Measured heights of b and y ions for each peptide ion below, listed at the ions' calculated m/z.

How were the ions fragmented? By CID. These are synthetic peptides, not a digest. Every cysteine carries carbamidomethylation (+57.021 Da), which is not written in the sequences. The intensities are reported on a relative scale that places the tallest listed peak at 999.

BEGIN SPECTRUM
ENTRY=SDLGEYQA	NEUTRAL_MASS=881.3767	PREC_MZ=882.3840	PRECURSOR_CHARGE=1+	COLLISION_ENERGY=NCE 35
[373.172, 10] b4
[381.177, 90] y3
[502.214, 110] b5
[510.219, 20] y4
[567.241, 30] y5
[665.278, 569] b6
[680.325, 190] y6
[793.336, 999] b7
[795.352, 20] y7
END SPECTRUM

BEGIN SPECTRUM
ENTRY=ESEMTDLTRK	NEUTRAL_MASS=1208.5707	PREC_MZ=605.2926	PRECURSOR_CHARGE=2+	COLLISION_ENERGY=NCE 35
[346.124, 182] b3
[404.262, 272] y3
[432.734, 272] y7++
[497.255, 363] y8++
[517.346, 999] y4
[540.771, 726] y9++
[632.373, 545] y5
[693.240, 182] b6
[733.420, 908] y6
[864.461, 454] y7
[993.503, 182] y8
[1063.472, 272] b9
[1080.535, 182] y9
END SPECTRUM

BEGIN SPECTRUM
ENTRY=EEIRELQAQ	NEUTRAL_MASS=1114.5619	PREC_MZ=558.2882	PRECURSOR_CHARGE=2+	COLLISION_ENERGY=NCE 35
[218.114, 968] y2
[259.092, 92] b2
[329.164, 235] b5++
[346.172, 489] y3
[372.177, 61] b3
[372.704, 20] y6++
[385.706, 20] b6++
[429.246, 61] y7++
[449.735, 71] b7++
[459.256, 133] y4
[485.254, 204] b8++
[493.767, 255] y8++
[528.278, 224] b4
[588.299, 92] y5
[657.320, 71] b5
[744.400, 224] y6
[770.404, 500] b6
[857.484, 173] y7
[898.463, 999] b7
[969.500, 693] b8
[986.527, 20] y8
END SPECTRUM

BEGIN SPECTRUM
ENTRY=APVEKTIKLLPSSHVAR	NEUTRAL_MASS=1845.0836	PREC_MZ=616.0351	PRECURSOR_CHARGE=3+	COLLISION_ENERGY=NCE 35
[246.156, 10] y2
[268.166, 20] b3
[285.161, 10] y5++
[328.677, 10] y6++
[345.224, 20] y3
[377.204, 280] y7++
[397.208, 40] b4
[433.746, 110] y8++
[482.283, 100] y4
[490.288, 20] y9++
[490.811, 110] b9++
[525.303, 50] b5
[547.353, 420] b10++
[554.335, 60] y10++
[569.315, 70] y5
[595.879, 30] b11++
[626.351, 20] b6
[639.395, 20] b12++
[656.347, 90] y6
[661.401, 100] y12++
[682.911, 20] b13++
[725.449, 130] y13++
[739.435, 60] b7
[751.440, 30] b14++
[753.400, 999] y7
[789.970, 240] y14++
[800.975, 30] b15++
[836.493, 50] b16++
[839.504, 190] y15++
[866.484, 80] y8
[867.530, 70] b8
[888.031, 20] y16++
[979.568, 50] y9
[980.614, 60] b9
[1093.698, 120] b10
END SPECTRUM